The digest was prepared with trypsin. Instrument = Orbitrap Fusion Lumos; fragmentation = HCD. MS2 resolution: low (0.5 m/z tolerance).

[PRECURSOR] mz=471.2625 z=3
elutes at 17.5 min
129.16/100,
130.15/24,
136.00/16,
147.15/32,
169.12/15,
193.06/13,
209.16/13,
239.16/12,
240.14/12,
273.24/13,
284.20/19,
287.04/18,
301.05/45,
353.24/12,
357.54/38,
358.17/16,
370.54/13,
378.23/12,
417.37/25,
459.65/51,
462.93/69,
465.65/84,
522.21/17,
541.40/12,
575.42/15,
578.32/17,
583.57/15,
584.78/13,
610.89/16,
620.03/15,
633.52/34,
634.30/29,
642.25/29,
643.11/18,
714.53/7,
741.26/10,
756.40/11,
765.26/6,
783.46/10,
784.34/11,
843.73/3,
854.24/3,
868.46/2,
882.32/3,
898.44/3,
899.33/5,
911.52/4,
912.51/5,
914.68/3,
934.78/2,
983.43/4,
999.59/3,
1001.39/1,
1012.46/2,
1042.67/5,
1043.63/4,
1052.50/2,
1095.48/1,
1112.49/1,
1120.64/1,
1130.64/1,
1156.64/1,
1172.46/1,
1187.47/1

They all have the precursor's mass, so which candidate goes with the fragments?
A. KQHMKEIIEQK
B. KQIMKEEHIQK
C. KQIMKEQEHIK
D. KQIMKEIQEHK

It is D, KQIMKEIQEHK.

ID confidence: almost certain
Assignments: 129.16 -> y1-H2O or b2²⁺, 147.15 -> y1, 239.16 -> b2-H2O, 240.14 -> b2-NH3, 284.20 -> y2, 353.24 -> b3-NH3, 465.65 -> precursor-H2O³⁺, 522.21 -> y8²⁺, 541.40 -> y4, 578.32 -> y9²⁺, 633.52 -> b10²⁺, 642.25 -> y10²⁺, 783.46 -> y6, 911.52 -> y7, 999.59 -> b8, 1042.67 -> y8, 1043.63 -> y8 isotope